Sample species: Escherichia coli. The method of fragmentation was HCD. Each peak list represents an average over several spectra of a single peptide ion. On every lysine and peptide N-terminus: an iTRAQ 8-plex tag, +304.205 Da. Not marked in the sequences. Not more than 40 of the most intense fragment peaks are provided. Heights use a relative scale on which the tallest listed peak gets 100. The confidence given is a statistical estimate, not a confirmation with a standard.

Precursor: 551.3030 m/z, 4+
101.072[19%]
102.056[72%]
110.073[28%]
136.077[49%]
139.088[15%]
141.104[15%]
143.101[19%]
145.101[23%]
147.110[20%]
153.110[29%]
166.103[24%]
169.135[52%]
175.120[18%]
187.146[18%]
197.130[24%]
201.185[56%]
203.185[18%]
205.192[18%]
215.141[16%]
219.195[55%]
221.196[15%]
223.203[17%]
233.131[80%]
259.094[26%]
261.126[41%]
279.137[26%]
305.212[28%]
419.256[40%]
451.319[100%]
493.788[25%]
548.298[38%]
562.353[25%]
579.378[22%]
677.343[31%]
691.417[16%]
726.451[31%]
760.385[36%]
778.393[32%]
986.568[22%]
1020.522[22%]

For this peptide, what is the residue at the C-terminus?
Lysine, symbol K.

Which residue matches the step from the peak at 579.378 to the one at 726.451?
Observed difference: 147.073. Matching residue: phenylalanine (F). Residue mass: 147.068.

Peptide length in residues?
The peptide is 13 residues long.

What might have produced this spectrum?
NEETLEPVPYFQK
Reliability: very strong, 99%

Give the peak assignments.
101.072	imm Q
102.056	imm E
136.077	imm Y
305.212	whole tag
419.256	b1+
451.319	y1+
493.788	y5++
548.298	b2+
562.353	y2-NH3+
579.378	y2+
677.343	b3+
726.451	y3+
760.385	b4-H2O+
778.393	b4+
986.568	y5+
1020.522	b6+